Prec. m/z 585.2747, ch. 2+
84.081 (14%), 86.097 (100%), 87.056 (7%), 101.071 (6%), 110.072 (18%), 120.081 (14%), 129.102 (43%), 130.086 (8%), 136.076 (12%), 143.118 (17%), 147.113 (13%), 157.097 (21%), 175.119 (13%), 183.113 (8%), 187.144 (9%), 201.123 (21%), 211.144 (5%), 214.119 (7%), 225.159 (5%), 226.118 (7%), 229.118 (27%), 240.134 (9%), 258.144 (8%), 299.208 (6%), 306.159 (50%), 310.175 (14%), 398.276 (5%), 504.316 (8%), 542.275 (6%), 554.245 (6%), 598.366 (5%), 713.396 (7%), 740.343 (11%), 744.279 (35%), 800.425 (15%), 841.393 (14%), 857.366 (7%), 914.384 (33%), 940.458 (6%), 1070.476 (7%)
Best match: VGVGIC[+57.0215]YDMR
Certainty: confident
Mods: carbamidomethylation on C6 | Formula: C49H80N14O15S2 | Monoisotopic mass: 1168.5369 Da | Backbone bonds with an ion: 7 of 9 | Precursor neutral mass: 1168.535 Da
Fragment annotation: 175.12 = y1, 306.16 = y2, 744.28 = y5, 857.37 = y6, 914.38 = y7, 1070.48 = y9, 157.10 = b2, 129.10 = a2, 214.12 = internal-GVG, 86.10 = Imm-L/I, 136.08 = Imm-Y
Probably co-isolated: LDVTSVEDYK/2 at m/z 584.79, with 147.11 = y1, 229.12 = b2, 310.18 = y2, 554.25 = y4, 740.34 = y6, 841.39 = y7, 940.46 = y8

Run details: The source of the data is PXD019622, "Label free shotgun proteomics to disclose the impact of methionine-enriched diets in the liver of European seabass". This one is from Dicentrarchus labrax. The sample: material: liver; time: 85 days of feeding. The peptides result from digestion with trypsin. Spectra from Q Exactive.